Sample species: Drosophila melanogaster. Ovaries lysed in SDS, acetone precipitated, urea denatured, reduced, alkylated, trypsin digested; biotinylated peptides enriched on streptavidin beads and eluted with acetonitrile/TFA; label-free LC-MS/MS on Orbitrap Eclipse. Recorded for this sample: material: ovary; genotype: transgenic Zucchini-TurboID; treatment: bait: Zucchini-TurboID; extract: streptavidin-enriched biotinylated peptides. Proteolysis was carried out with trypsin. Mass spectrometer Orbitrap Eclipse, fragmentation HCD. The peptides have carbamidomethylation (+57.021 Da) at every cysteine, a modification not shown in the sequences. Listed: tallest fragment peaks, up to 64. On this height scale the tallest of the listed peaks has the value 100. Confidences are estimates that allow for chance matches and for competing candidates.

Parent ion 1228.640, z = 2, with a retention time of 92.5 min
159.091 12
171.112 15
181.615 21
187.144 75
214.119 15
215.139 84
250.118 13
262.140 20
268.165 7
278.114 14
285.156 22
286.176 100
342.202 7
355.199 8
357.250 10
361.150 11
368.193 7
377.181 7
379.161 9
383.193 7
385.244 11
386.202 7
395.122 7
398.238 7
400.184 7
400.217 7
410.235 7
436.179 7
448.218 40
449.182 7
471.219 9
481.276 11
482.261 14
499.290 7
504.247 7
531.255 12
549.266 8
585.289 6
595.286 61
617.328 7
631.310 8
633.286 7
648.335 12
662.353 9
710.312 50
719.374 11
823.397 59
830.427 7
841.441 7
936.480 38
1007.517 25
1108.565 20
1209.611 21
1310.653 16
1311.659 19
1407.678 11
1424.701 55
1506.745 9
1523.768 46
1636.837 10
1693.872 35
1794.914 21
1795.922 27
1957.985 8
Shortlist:
1. TIAVNYTGLVNTTTAILDFWDK - near certain
Modifications: none | Molecular formula: C113H174N26O35 | Bonds covered: 18 of 21 | Residues the ladder does not order: T1-I2, G8-L9, D21-K22
Fragment annotation:
159.091 12 W immonium
171.112 15 internal AV
181.615 21 ?
187.144 75 a2
214.119 15 internal VN
215.139 84 b2
250.118 13 internal NY-CO
262.140 20 y2
268.165 7 b3-H2O
278.114 14 internal NY
285.156 22 internal AVN
286.176 100 b3
342.202 7 internal ILD
355.199 8 ?
357.250 10 a4
361.150 11 internal NYT-H2O
368.193 7 ?
377.181 7 internal VNY
379.161 9 internal NYT
383.193 7 ?
385.244 11 b4
386.202 7 ?
395.122 7 ?
398.238 7 internal IAVN
400.184 7 ?
400.217 7 ?
410.235 7 ?
436.179 7 internal NYTG
448.218 40 y3
449.182 7 internal DFW
471.219 9 ?
481.276 11 b5-H2O
482.261 14 b5-NH3
499.290 7 b5
504.247 7 ?
531.255 12 ?
549.266 8 ?
585.289 6 ?
595.286 61 y4
617.328 7 ?
631.310 8 ?
633.286 7 ?
648.335 12 ?
662.353 9 b6
710.312 50 y5
719.374 11 ?
823.397 59 y6
830.427 7 ?
841.441 7 ?
936.480 38 y7
1007.517 25 y8
1108.565 20 y9
1209.611 21 y10
1310.653 16 y11
1311.659 19 y11 isotope
1407.678 11 y12-NH3
1424.701 55 y12
1506.745 9 y13-NH3
1523.768 46 y13
1636.837 10 ?
1693.872 35 y15
1794.914 21 y16
1795.922 27 y16 isotope
1957.985 8 y17